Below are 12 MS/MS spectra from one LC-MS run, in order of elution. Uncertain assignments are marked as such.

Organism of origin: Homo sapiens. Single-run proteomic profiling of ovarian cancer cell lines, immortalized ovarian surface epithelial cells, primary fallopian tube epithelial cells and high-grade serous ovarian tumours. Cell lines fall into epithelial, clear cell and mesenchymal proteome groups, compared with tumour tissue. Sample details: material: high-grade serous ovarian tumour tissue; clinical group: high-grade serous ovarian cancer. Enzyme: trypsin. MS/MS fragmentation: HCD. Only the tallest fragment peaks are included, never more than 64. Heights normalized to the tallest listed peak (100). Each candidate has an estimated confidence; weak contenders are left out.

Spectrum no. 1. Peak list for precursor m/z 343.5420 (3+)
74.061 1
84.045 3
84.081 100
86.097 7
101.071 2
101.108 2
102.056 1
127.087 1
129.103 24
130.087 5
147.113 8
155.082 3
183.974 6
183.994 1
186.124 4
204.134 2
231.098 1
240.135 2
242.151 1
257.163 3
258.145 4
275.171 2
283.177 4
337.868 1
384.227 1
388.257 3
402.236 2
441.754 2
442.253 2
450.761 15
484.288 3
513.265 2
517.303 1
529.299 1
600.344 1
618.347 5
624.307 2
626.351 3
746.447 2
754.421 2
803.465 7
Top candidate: KPGKTEIQK
Probability: 99%
Not ruled out: none
Bond coverage: 8 of 8
Taxon: Homo sapiens
Order not fixed by the main ion series: none
Peak identities:
- y(1)++, 74.061
- Imm-E-H2O, 84.045
- Imm-K-NH3, 84.081
- Imm-L/I, 86.097
- Imm-Q, 101.071
- a(1), 101.108
- Imm-E, 102.056
- y(1)-H2O, 129.103
- y(1)-NH3, 130.087
- y(1), 147.113
- y(2)-H2O, 257.163
- y(2)-NH3, 258.145
- y(2), 275.171
- b(3), 283.177
- precursor-NH3+++, 337.868
- internal-PGKT, 384.227
- y(3), 388.257
- y(7)++, 402.236
- b(8)++, 441.754
- y(8)-NH3++, 442.253
- y(8)++, 450.761
- internal-PGKTE, 513.265
- y(4), 517.303
- y(5), 618.347
- internal-PGKTEI, 626.351
- y(6), 746.447
- y(7), 803.465

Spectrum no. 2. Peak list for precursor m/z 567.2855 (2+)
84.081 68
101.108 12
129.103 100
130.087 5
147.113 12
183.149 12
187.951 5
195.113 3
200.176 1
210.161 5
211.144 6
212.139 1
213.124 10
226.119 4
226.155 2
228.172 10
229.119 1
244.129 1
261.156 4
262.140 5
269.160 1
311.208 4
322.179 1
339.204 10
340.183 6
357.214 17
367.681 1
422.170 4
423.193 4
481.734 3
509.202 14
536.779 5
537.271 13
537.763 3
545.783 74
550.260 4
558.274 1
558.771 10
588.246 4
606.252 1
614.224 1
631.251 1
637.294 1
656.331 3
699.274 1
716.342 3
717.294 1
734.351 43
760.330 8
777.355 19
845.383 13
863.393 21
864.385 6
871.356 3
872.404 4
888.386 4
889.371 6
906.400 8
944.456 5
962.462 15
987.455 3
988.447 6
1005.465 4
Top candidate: [Carbamyl]-KVEPKSC[Carbamidomethyl]DK
Probability: 50%
Not ruled out: KVEPK[Carbamyl]SC[Carbamidomethyl]DK, 45%
Peak identities, assuming the first:
- Imm-K-NH3, 84.081
- Imm-K, 101.108
- y(1)-H2O, 129.103
- y(1)-NH3, 130.087
- y(1), 147.113
- y(2)-H2O, 244.129
- y(2), 262.140
- y(6)++, 367.681
- y(3), 422.170
- y(7)-H2O++, 423.193
- y(8)++, 481.734
- y(4), 509.202
- precursor-H2O++, 558.274
- precursor-NH3++, 558.771
- internal-PKSC[Carbamidomethyl]D, 588.246
- y(5), 637.294
- y(6)-H2O, 716.342
- y(6), 734.351
- y(7)-H2O, 845.383
- y(7), 863.393
- y(8)-H2O, 944.456
- y(8), 962.462
- b(8), 987.455

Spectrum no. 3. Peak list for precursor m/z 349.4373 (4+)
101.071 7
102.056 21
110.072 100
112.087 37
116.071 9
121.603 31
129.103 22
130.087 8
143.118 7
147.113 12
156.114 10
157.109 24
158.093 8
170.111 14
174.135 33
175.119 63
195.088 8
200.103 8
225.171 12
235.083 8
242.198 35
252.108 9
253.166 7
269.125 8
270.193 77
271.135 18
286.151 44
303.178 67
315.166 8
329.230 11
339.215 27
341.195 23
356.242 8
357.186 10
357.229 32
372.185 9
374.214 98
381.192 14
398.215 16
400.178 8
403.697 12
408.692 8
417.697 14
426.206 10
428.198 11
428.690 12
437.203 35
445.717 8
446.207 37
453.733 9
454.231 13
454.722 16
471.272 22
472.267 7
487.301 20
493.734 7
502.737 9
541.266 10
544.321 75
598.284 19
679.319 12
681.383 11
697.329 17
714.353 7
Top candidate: RLSNENHGIAQR
Probability: 99%
Not ruled out: none
Bond coverage: 10 of 11
Taxon: Homo sapiens
Order not fixed by the main ion series: R1-L2
Peak identities:
- Imm-Q, 101.071
- Imm-E, 102.056
- Imm-H, 110.072
- Imm-R-NH3, 112.087
- y(1)-H2O, 157.109
- y(1)-NH3, 158.093
- b(3)-H2O++, 170.111
- y(1), 175.119
- internal-HG, 195.088
- internal-AQ, 200.103
- a(2), 242.198
- internal-NH, 252.108
- b(2)-NH3, 253.166
- b(2), 270.193
- y(2)-NH3, 286.151
- y(2), 303.178
- internal-LSN, 315.166
- a(3), 329.230
- b(3)-H2O, 339.215
- y(6)++, 341.195
- y(3)-NH3, 357.186
- b(3), 357.229
- y(3), 374.214
- y(7)++, 398.215
- b(7)-NH3++, 417.697
- b(7)++, 426.206
- b(8)-H2O++, 445.717
- b(8)-NH3++, 446.207
- y(8)-H2O++, 453.733
- y(8)-NH3++, 454.231
- b(8)++, 454.722
- b(4), 471.272
- y(4), 487.301
- y(5), 544.321
- y(6), 681.383
- b(6)-NH3, 697.329
- b(6), 714.353

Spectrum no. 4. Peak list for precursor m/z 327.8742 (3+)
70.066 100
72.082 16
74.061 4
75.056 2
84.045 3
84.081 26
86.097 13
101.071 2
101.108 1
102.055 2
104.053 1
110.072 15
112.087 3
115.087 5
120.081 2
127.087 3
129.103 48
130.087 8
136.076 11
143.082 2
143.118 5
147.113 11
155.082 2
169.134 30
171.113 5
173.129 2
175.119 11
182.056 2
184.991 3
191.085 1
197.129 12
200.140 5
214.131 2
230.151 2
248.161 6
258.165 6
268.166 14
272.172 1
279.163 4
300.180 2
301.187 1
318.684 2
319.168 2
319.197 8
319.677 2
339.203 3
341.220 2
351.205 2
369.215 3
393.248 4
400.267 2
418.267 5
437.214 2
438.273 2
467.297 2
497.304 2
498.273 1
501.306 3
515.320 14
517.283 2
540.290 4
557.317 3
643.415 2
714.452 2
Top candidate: PVAAKPVATK
Probability: 99%
Not ruled out: none
Bond coverage: 8 of 9
Taxon: Homo sapiens
Order not fixed by the main ion series: P1-V2
Peak identities:
- Imm-P, 70.066
- Imm-V, 72.082
- y(1)++, 74.061
- Imm-K-NH3, 84.081
- Imm-K, 101.108
- internal-AA-CO, 115.087
- y(1)-H2O, 129.103
- y(1)-NH3, 130.087
- internal-AA, 143.082
- internal-VA-CO, 143.118
- y(1), 147.113
- a(2), 169.134
- internal-VA, 171.113
- b(2), 197.129
- internal-AK, 200.140
- y(2)-H2O, 230.151
- y(2), 248.161
- y(5)++, 258.165
- b(3), 268.166
- y(3)-H2O, 301.187
- y(3), 319.197
- b(4), 339.203
- internal-PVAT, 369.215
- y(8)++, 393.248
- y(4), 418.267
- b(5), 467.297
- y(5)-H2O, 497.304
- y(5), 515.320
- y(6), 643.415
- y(7), 714.452

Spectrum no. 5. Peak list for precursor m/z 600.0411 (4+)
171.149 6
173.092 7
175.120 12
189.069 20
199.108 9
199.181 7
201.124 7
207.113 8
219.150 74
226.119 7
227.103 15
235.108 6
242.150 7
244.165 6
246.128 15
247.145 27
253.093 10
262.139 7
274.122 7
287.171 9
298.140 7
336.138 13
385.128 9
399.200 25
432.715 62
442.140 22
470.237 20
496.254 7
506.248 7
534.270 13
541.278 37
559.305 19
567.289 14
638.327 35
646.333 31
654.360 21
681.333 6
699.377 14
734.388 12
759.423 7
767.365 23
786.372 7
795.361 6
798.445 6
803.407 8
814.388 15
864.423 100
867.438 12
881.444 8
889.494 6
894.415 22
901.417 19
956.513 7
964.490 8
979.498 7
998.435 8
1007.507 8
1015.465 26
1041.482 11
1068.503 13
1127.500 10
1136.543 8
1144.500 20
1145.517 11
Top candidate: VFVYRN[Deamidated]SLC[Carbamidomethyl]IENSC[Carbamidomethyl]IAAHDK
Probability: 98%
Not ruled out: none
Bond coverage: 11 of 19
Taxon: Homo sapiens
Order not fixed by the main ion series: V1-F2, V3-S7, L8-I10, D19-K20
Peak identities:
- a(2), 219.150
- b(2), 247.145
- y(2), 262.139
- y(3), 399.200
- y(4), 470.237
- internal-VYRN[Deamidated], 534.270
- y(5), 541.278
- y(6), 654.360
- y(7), 814.388
- b(7), 867.438
- y(8), 901.417
- y(9)-NH3, 998.435
- y(9), 1015.465
- b(18)++, 1068.503
- y(10), 1144.500

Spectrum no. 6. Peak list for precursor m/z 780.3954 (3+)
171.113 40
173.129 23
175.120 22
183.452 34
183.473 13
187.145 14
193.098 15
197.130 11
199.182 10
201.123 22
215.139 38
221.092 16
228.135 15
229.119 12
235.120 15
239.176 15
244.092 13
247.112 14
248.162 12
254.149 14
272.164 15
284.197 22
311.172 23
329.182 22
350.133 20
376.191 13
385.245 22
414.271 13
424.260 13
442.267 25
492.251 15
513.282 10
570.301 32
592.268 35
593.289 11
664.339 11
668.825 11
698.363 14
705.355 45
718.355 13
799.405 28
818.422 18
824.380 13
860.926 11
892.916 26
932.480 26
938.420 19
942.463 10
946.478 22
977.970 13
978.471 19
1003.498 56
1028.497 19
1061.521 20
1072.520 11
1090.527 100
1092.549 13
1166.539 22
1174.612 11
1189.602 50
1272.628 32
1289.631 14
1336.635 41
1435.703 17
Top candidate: GLITGIGYEVM[Oxidation]VSGFTQGHQTK
Probability: 99%
Not ruled out: none
Bond coverage: 16 of 21
Taxon: Homo sapiens
Order not fixed by the main ion series: G1-L2, G7-E9, H19-Q20, T21-K22
Peak identities:
- b(2), 171.113
- internal-IT-CO, 187.145
- internal-GY-CO, 193.098
- internal-IT-H2O, 197.130
- internal-EV-CO, 201.123
- internal-IT, 215.139
- internal-GY, 221.092
- internal-GIG, 228.135
- internal-EV, 229.119
- internal-VM[Oxidation], 247.112
- y(2), 248.162
- b(3), 284.197
- internal-TGIG, 329.182
- internal-GYE, 350.133
- b(4), 385.245
- a(5), 414.271
- b(5)-H2O, 424.260
- b(5), 442.267
- y(4), 513.282
- y(5), 570.301
- y(12)++, 668.825
- y(6), 698.363
- y(13)++, 718.355
- y(7), 799.405
- y(16)-CH4SO++, 860.926
- y(16)++, 892.916
- y(8), 946.478
- y(18)++, 977.970
- y(18)++ isotope, 978.471
- y(9), 1003.498
- y(19)++, 1028.497
- y(10)-H2O, 1072.520
- y(10), 1090.527
- y(11), 1189.602
- y(12)-CH4SO, 1272.628
- y(12), 1336.635
- y(13), 1435.703

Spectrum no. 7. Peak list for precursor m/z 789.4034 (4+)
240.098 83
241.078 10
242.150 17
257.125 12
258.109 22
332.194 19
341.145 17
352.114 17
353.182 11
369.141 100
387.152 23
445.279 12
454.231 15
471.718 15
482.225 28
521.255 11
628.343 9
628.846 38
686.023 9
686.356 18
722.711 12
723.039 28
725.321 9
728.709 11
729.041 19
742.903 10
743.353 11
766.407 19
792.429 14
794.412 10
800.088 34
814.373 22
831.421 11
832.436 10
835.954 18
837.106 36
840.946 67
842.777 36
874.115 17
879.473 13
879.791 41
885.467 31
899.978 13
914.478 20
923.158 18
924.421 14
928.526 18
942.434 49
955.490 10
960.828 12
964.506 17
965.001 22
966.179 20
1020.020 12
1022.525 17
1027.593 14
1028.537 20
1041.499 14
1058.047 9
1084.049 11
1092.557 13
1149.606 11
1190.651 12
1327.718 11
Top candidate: EQELQQTLQQEQSVLDQLRGEAEAARR picked at isotope +1
Probability: 90%
Not ruled out: none
Bond coverage: 15 of 26
Taxon: Homo sapiens
Order not fixed by the main ion series: E1-Q2, Q17-R27
Peak identities:
- b(2)-H2O, 240.098
- b(2)-NH3, 241.078
- internal-LQ, 242.150
- internal-QQ, 257.125
- b(2), 258.109
- b(3)-H2O, 369.141
- b(3), 387.152
- b(4)-H2O, 482.225
- y(11)++, 628.846
- y(18)+++, 686.023
- y(12)++, 686.356
- y(19)+++, 728.709
- y(19)+++ isotope, 729.041
- y(13)++, 742.903
- y(20)+++, 766.407
- y(14)++, 792.429
- y(21)+++, 800.088
- y(15)++, 835.954
- y(22)+++, 842.777
- y(23)+++, 885.467
- y(16)++, 899.978
- y(24)+++, 923.158
- y(17)-H2O++, 955.490
- y(17)++, 964.506
- y(17)++ isotope, 965.001
- y(25)+++, 966.179
- y(18)-NH3++, 1020.020
- y(18)++, 1028.537
- y(19)-NH3++, 1084.049
- y(19)++, 1092.557

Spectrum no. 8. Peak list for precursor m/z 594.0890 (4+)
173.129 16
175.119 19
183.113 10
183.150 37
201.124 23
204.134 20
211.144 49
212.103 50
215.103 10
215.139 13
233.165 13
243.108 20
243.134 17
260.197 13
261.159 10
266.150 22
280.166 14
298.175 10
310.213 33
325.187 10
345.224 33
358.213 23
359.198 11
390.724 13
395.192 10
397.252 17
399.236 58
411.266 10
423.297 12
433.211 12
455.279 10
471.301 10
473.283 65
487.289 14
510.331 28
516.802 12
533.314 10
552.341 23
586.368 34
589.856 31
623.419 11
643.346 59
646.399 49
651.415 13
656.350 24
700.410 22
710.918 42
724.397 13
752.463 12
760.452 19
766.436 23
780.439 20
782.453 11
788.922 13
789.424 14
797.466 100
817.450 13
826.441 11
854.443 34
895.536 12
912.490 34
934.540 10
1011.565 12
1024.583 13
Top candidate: PLFLGDPNVELLDRGQVLHLK
Probability: 99%
Not ruled out: none
Bond coverage: 11 of 20
Taxon: Homo sapiens
Order not fixed by the main ion series: P1-L2, G5-D6, P7-N8, D13-L18, L20-K21
Peak identities:
- a(2), 183.150
- b(2), 211.144
- y(2), 260.197
- b(3), 358.213
- y(3), 397.252
- internal-FLGD, 433.211
- b(4), 471.301
- y(9)++, 533.314
- y(10)++, 589.856
- b(6), 643.346
- y(11)++, 646.399
- y(12)++, 710.918
- y(13)++, 760.452
- a(8), 826.441
- b(8), 854.443

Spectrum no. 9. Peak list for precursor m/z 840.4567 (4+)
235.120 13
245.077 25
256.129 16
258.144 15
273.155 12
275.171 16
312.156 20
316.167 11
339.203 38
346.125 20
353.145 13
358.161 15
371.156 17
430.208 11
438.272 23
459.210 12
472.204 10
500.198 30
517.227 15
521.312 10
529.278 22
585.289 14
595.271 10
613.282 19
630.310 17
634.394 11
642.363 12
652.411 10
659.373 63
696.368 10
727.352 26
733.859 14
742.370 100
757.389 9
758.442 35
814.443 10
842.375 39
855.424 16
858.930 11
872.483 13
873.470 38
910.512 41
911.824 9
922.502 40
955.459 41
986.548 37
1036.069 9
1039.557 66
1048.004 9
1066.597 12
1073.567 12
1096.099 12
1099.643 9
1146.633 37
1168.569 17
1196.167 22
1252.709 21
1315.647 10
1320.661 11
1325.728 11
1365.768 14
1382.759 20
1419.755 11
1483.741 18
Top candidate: [Carbamyl]-KTDELPQLVTLPHPNLHGPEILDVPSTVQK
Probability: 99%
Not ruled out: none
Bond coverage: 18 of 29
Taxon: Homo sapiens
Order not fixed by the main ion series: K1-T2, D3-E4, P12-H13, P14-H17, P19-E20, P25-V28, Q29-K30
Peak identities:
- internal-PH, 235.120
- internal-DE, 245.077
- b(2)-NH3, 256.129
- y(2)-NH3, 258.144
- b(2), 273.155
- y(2), 275.171
- internal-DVP, 312.156
- internal-LPQ, 339.203
- internal-TDE, 346.125
- internal-DEL, 358.161
- b(3)-NH3, 371.156
- internal-PQLV, 438.272
- internal-TDEL, 459.210
- b(4)-NH3, 500.198
- b(4), 517.227
- b(5)-NH3, 613.282
- b(5), 630.310
- y(6), 659.373
- b(6), 727.352
- y(7), 758.442
- b(7), 855.424
- y(8), 873.470
- y(25)+++, 910.512
- y(17)++, 922.502
- y(9), 986.548
- y(19)++, 1039.557
- y(20)++, 1096.099
- y(10), 1099.643
- y(21)++, 1146.633
- y(22)++, 1196.167
- y(23)++, 1252.709
- y(12), 1325.728
- y(13), 1382.759

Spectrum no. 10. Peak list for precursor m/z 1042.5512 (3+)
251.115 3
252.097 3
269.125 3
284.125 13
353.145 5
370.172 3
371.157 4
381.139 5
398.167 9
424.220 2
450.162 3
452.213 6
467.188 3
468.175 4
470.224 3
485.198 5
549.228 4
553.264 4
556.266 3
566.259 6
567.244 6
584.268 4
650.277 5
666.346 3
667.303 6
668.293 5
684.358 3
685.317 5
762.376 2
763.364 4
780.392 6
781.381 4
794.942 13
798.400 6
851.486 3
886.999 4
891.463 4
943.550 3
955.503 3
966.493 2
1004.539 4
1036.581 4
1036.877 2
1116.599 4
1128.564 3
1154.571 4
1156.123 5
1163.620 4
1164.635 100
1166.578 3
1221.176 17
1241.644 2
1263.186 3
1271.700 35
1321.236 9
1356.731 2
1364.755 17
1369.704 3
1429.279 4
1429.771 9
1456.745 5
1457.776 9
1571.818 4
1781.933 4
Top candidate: NPGESVTLPC[Carbamidomethyl]NALAIPEAHLSWILPNRR
Probability: 90%
Not ruled out: none
Bond coverage: 12 of 27
Taxon: Homo sapiens
Order not fixed by the main ion series: P9-A12, P16-R28
Peak identities:
- b(3)-H2O, 251.115
- b(3)-NH3, 252.097
- b(3), 269.125
- internal-PGE, 284.125
- a(4), 370.172
- internal-PGES, 371.157
- b(4)-NH3, 381.139
- b(4), 398.167
- b(5)-H2O, 467.188
- b(5)-NH3, 468.175
- internal-PGESV, 470.224
- b(5), 485.198
- b(6)-H2O, 566.259
- b(6)-NH3, 567.244
- b(6), 584.268
- b(7)-H2O, 667.303
- b(7)-NH3, 668.293
- b(7), 685.317
- b(8)-H2O, 780.392
- b(8)-NH3, 781.381
- y(13)++, 794.942
- b(8), 798.400
- y(14)++, 851.486
- y(15)++, 886.999
- y(16)++, 943.550
- y(27)+++, 1004.539
- precursor-NH3+++, 1036.877
- y(20)-NH3++, 1156.123
- y(20)++, 1164.635
- y(21)++, 1221.176
- y(22)-NH3++, 1263.186
- y(22)++, 1271.700
- y(23)++, 1321.236
- y(24)++, 1364.755
- y(25)++, 1429.279
- y(25)++ isotope, 1429.771
- y(26)++, 1457.776
- y(13)-NH3, 1571.818

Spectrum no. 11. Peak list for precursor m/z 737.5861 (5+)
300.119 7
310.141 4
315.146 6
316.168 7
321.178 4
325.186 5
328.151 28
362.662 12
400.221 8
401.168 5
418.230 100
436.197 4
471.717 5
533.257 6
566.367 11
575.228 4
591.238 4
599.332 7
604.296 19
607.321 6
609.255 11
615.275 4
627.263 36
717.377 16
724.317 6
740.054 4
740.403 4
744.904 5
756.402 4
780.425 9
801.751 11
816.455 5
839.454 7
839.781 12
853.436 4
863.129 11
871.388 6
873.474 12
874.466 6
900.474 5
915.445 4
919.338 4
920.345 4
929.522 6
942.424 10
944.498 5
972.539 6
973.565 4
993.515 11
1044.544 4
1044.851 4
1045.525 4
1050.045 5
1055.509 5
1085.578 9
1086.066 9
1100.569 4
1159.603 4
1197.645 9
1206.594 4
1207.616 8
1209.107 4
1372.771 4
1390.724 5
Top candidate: LLPETPSDPFAIWQITDRDYKPQVGVIADPSSK
Probability: 90%
Not ruled out: none
Bond coverage: 14 of 32
Taxon: Homo sapiens
Order not fixed by the main ion series: L1-D8, P9-F10, W13-D19, Y20-K21, P22-Q23, S31-K33
Peak identities:
- internal-PSD, 300.119
- internal-PET-H2O, 310.141
- internal-WQ, 315.146
- internal-PFA, 316.168
- y(3), 321.178
- internal-PQV, 325.186
- internal-PET, 328.151
- y(4)-H2O, 400.221
- internal-TPSD, 401.168
- y(4), 418.230
- y(5), 533.257
- y(12)++, 599.332
- y(6), 604.296
- internal-PSDPFA, 615.275
- internal-PETPSD, 627.263
- y(7), 717.377
- y(14)++, 744.904
- y(21)+++, 801.751
- y(8), 816.455
- y(22)+++, 839.454
- y(22)+++ isotope, 839.781
- b(8), 853.436
- y(23)+++, 863.129
- y(9), 873.474
- y(25)+++, 944.498
- y(10), 972.539
- y(20)-NH3++, 1100.569
- y(12), 1197.645

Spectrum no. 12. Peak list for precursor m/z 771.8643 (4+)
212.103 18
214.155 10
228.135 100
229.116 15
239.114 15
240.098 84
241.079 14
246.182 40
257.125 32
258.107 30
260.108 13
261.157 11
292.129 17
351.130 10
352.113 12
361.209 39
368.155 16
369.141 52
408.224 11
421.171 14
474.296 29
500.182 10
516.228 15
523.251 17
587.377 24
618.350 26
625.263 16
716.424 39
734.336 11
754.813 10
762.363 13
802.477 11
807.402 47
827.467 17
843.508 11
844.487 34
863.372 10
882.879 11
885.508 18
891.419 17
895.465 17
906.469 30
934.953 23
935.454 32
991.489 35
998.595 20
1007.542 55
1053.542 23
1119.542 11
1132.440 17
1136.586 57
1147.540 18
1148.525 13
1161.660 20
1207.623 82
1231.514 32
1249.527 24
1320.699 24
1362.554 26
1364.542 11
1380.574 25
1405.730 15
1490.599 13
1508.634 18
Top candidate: EQEMTEMRDVMQQQLAEYQELLDVK
Probability: 99%
Not ruled out: none
Bond coverage: 14 of 24
Taxon: Homo sapiens
Order not fixed by the main ion series: E1-Q2, E3-V10, V24-K25
Peak identities:
- b(2)-H2O, 240.098
- b(2)-NH3, 241.079
- y(2), 246.182
- internal-QQ, 257.125
- b(2), 258.107
- internal-MQ, 260.108
- internal-YQ, 292.129
- y(3), 361.209
- b(3)-H2O, 369.141
- internal-EYQ, 421.171
- y(4), 474.296
- b(4)-H2O, 500.182
- internal-MQQQ, 516.228
- y(5), 587.377
- b(10)++, 625.263
- y(6), 716.424
- b(12)++, 754.813
- y(7)-NH3, 827.467
- y(7), 844.487
- b(14)++, 882.879
- y(8), 1007.542
- y(9)-NH3, 1119.542
- b(9)-H2O, 1132.440
- y(9), 1136.586
- y(10), 1207.623
- b(10)-H2O, 1231.514
- b(10), 1249.527
- y(11), 1320.699
- b(11)-H2O, 1362.554
- b(11), 1380.574
- b(12)-H2O, 1490.599
- b(12), 1508.634